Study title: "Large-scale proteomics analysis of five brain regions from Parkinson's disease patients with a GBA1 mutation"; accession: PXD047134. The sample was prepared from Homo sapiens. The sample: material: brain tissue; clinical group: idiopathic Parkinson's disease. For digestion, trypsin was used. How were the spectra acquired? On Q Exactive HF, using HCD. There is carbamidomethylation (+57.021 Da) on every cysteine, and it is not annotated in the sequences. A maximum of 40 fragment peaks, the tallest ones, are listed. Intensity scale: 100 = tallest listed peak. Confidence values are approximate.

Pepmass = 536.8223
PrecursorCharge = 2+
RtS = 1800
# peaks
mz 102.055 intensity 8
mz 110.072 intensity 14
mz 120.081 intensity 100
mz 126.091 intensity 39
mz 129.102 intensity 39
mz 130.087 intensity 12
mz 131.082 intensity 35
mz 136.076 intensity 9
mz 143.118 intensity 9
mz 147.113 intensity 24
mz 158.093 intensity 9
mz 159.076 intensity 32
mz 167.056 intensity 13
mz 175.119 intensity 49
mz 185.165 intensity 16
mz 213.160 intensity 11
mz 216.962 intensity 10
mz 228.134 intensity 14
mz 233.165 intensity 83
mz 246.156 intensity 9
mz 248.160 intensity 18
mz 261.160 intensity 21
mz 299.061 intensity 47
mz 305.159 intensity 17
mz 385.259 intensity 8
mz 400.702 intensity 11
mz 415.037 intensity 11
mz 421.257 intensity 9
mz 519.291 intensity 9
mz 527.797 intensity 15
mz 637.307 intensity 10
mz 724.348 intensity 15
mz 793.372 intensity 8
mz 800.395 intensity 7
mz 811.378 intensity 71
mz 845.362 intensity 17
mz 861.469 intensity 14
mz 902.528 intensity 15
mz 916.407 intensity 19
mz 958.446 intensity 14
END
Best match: KEVQQLTVK
Probability correct: 60%
Lower-ranked matches: none
Peaks accounted for: 147.113 -> y1 | 129.102 -> y1-H2O | 130.087 -> y1-NH3 | 102.055 -> immonium E